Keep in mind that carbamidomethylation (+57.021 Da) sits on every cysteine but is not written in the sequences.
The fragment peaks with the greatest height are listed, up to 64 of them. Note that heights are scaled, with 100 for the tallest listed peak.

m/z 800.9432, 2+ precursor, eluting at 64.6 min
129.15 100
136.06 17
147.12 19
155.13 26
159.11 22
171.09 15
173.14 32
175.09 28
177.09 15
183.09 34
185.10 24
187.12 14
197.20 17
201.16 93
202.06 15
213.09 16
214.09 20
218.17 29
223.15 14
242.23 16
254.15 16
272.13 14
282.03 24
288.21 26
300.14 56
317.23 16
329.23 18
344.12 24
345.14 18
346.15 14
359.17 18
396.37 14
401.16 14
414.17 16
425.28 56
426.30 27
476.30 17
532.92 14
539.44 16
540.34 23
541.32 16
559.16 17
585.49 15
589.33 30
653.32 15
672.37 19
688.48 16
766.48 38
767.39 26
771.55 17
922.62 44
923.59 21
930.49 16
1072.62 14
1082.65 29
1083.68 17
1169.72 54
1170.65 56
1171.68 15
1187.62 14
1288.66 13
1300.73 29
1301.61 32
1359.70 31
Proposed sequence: KIATDAAELVLEEAK
Chance of being right: 0.99
Modifications: none
Theoretical neutral mass: 1599.8720 Da
Error: -0.1 ppm
Explained intensity: 32%
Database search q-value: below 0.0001
Source protein: 2-isopropylmalate synthase (leuA, I7GGA0)
Residues: 188-202
Protein's organism: Mycolicibacterium smegmatis
Measured neutral mass: 1599.872 Da
Order not shown by the fragments: K1-I2, E8-L9
Interpreted peaks:
  129.15 y1-H2O
  147.12 y1
  201.16 y2-NH3
  214.09 a2
  218.17 y2
  242.23 b2
  329.23 y3-H2O
  396.37 b4-H2O
  401.16 y7++ or b8++
  414.17 b4
  476.30 y4
  589.33 y5
  653.32 b7-H2O
  688.48 y6
  930.49 y8
  1072.62 y10
  1187.62 y11
  1288.66 y12
  1359.70 y13

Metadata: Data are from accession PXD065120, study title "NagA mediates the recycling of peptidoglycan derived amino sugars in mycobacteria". This one is from Mycolicibacterium smegmatis. Digestion enzyme: trypsin. Acquisition instrument: Orbitrap Fusion. Fragments were measured at unit resolution, so match them within 0.5 m/z.